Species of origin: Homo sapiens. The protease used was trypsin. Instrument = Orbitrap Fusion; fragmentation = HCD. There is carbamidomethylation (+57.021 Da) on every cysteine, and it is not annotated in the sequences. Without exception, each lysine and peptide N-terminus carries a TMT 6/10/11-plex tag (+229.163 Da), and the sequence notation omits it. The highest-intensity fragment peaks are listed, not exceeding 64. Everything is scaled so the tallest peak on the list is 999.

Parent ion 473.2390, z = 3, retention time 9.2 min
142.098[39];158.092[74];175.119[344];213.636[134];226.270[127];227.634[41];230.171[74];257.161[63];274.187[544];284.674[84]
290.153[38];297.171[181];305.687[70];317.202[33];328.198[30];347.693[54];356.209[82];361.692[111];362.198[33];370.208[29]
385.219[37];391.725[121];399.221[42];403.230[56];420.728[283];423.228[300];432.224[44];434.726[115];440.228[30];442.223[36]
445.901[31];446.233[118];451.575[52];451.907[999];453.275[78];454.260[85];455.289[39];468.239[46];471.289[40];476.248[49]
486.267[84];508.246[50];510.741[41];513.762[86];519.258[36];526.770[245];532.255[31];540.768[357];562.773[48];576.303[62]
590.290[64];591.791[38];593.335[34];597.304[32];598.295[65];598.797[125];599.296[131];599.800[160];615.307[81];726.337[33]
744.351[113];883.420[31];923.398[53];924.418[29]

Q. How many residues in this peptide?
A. 9 amino acid residues.

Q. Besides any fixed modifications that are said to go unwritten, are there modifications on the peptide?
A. Yes. Reportable: oxidation on M6.

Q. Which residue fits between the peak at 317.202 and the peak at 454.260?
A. The residue matching the gap of 137.058 is histidine (H), residue mass 137.059.

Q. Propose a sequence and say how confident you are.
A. SHREEM(+15.99)EVR, high

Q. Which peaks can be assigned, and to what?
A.
175.12 → y1
274.19 → y2
403.23 → y3
317.20 → b1
454.26 → b2
227.63 → b2++
305.69 → b3++
370.21 → b4++
434.73 → b5++
508.25 → b6++
158.09 → y1-NH3
257.16 → y2-NH3
385.22 → y3-H2O
486.27 → y4-CH4SO
532.26 → y4-H2O
615.31 → y5-CH4SO
744.35 → y6-CH4SO
593.34 → b3-NH3
297.17 → b3-NH3++
361.69 → b4-NH3++
451.91 → precursor-CH4SO+++
230.17 → intact tag

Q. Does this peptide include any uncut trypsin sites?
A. The chain stayed uncut after R3, which makes 1.

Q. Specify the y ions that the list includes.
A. y1, y2 and y3.